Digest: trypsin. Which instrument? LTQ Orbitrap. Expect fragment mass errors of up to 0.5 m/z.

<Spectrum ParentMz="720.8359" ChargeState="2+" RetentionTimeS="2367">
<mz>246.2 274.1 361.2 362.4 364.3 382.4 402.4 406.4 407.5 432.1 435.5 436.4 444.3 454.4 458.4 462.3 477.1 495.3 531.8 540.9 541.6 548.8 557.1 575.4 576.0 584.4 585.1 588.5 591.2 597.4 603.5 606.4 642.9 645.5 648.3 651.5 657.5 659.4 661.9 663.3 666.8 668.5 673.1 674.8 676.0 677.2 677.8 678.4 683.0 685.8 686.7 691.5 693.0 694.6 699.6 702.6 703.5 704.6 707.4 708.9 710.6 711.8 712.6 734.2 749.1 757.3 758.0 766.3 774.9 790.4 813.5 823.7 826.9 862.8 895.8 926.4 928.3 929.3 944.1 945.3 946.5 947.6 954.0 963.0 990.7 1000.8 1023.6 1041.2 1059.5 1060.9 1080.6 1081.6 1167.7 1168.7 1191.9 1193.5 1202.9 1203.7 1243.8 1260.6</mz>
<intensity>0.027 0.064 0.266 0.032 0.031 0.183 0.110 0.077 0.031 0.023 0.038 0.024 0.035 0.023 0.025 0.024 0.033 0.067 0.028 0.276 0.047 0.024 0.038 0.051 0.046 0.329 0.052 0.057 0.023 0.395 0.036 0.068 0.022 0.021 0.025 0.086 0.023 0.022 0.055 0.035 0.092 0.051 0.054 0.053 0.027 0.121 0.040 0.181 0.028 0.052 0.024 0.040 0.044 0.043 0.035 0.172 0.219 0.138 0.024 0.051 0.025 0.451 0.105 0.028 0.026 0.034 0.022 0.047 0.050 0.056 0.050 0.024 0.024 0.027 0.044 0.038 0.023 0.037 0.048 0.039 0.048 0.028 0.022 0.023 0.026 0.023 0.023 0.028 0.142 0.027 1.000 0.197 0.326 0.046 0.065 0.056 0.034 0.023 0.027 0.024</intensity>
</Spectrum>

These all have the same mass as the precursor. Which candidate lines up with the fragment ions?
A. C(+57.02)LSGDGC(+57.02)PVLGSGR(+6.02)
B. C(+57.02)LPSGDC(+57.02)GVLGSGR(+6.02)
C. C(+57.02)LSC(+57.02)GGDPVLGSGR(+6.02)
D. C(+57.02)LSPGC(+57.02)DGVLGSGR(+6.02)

Result: D, C(+57.02)LSPGC(+57.02)DGVLGSGR(+6.02). Totals of matched b and y ions: 15 for A, 14 for B, 14 for C and 18 for D.

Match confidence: firm
Peak annotations: 246.2 a2, 274.1 b2, 361.2 b3, 382.4 y4, 495.3 y5, 540.9 y11 2+, 584.4 y12 2+, 651.5 y7, 711.8 parent-H2O 2+, 790.4 b7, 926.4 y9, 946.5 b9, 947.6 b9 13C, 1059.5 b10, 1080.6 y11, 1081.6 y11 13C, 1167.7 y12, 1168.7 y12 13C, 1260.6 b13